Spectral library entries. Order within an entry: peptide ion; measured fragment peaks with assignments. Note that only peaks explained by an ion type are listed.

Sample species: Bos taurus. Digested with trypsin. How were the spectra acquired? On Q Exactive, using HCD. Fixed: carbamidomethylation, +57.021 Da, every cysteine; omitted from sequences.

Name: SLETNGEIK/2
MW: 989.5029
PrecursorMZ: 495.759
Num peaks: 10
147.1129 36 y1
173.1286 100 a2
201.1234 36 b2
260.1968 16 y2
602.2808 26 b6
661.3527 27 y6
713.3164 19 b7-H2O
731.3245 68 b7
772.3859 20 y7-H2O
790.3949 57 y7
P(correct): 0.99

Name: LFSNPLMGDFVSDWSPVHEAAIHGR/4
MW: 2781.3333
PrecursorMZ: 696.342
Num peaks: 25
159.0915 18 imm W
233.1644 20 a2
261.1590 16 b2
369.2012 12 y3
377.2030 36 y7^2+
445.7333 18 y8^2+
462.2355 10 b4
514.2311 14 int PLMGD
543.7930 39 y10^2+
587.3096 28 y11^2+
624.3578 17 y6
672.3755 11 b6
680.3485 32 y12^2+
737.8609 22 y13^2+
753.4011 16 y7
774.3770 11 y21^3+
781.3784 100 y14^2+
830.9146 21 y15^2+
890.4583 17 y8
975.4598 22 b9
990.4672 13 y18^2+
1055.9912 10 y19^2+
1086.5812 25 y10
1122.5287 11 b10
1123.5314 11 b10 isotope
P(correct): 0.99

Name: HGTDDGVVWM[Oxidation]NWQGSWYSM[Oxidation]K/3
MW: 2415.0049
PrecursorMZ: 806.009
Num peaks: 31
147.1125 16 y1
159.0915 84 imm W
195.0873 12 b2
262.0864 11 int M[Oxidation]N
294.1478 12 y2
317.1820 10 y3-CH4SO
381.1785 29 y3
448.1631 12 int WM[Oxidation]N
484.2123 11 b9^2+
544.2446 20 y4
583.2097 10 b6
654.2822 12 a7
682.2788 64 b7
707.7976 9 b12^2+
730.3202 10 y5
753.3560 17 a8
763.3342 12 b8-H2O
781.3469 100 b8
800.3431 16 b14^2+
810.3777 29 y7-CH4SO
817.3555 9 y6
874.3759 58 y7
939.4296 11 a9
967.4219 32 b9
985.4121 29 y8-NH3
1002.4326 28 y8
1114.4558 11 b10
1188.5084 9 y9
1228.5017 22 b11
1238.5544 12 y10-CH4SO
1302.5573 16 y10
P(correct): 0.99